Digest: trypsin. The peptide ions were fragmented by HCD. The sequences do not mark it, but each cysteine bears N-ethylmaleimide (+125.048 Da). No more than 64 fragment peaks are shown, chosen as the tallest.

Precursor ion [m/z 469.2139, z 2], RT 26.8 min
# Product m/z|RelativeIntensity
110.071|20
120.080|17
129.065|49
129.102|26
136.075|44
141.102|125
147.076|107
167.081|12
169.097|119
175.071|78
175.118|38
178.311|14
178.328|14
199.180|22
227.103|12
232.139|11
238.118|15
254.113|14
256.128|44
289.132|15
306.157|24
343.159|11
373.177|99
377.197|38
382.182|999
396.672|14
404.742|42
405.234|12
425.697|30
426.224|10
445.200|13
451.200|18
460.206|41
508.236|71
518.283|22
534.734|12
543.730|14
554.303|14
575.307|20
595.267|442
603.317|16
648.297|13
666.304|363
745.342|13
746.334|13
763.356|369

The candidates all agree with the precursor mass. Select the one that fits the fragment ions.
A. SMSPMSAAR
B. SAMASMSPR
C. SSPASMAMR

Answer: C, SSPASMAMR. Matched b and y ion counts: 2 for A, 2 for B and 11 for C.

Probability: 0.99
Peak annotations:
- 175.12: y1 +R
- 306.16: y2 +M
- 377.20: y3 +A
- 508.24: y4 +M
- 595.27: y5 +S
- 666.30: y6 +A
- 763.36: y7 +P
- 382.18: y7 2+
- 425.70: y8 2+ +S
- 175.07: b2 +SS
- 343.16: b4 +PA
- 289.13: y2-NH3
- 648.30: y6-H2O
- 745.34: y7-H2O
- 746.33: y7-NH3
- 373.18: y7-H2O 2+
- 254.11: b3-H2O
- 147.08: a2
- 460.21: p-H2O 2+
- 141.10: internal-PA-CO
- 169.10: internal-PA
- 238.12: internal-SPA-H2O
- 256.13: internal-SPA